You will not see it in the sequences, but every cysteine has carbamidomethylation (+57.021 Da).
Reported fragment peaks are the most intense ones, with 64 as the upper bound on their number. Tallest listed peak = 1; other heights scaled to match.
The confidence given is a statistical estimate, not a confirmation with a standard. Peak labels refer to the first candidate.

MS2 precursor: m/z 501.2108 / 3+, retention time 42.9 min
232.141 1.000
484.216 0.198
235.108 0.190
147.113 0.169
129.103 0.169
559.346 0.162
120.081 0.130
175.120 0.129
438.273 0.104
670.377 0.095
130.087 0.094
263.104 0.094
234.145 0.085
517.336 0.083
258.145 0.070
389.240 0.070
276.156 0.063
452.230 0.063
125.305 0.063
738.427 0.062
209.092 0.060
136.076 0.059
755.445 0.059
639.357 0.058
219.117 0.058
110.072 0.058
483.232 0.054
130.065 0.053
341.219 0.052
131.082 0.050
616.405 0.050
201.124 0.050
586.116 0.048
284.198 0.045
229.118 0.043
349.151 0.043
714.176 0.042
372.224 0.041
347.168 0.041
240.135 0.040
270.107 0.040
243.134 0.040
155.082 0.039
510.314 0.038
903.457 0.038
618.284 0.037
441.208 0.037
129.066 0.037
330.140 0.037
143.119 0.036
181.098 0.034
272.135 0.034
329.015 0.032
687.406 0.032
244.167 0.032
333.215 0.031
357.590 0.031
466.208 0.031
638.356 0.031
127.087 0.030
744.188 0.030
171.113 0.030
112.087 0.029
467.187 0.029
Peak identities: 147.113 is y1 | 276.156 is y2 | 389.240 is y3 | 559.346 is y5 | 687.406 is y6 | 129.066 is b2 | 744.188 is b7 | 129.103 is y1-H2O | 130.087 is y1-NH3 | 258.145 is y2-H2O | 670.377 is y6-NH3
Peptide call: AGM(+15.99)SAEQAQGLLEK with an iron(III) ion in place of three protons (+52.911 Da); the site is not settled, probable
Measured neutral mass: 1500.611 Da

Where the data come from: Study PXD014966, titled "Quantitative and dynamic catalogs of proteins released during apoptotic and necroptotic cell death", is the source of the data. The sample material stems from Homo sapiens. Conditions of this sample: time: 7 h; method: label-free. The enzyme used for digestion was trypsin. Ion dissociation was performed by HCD.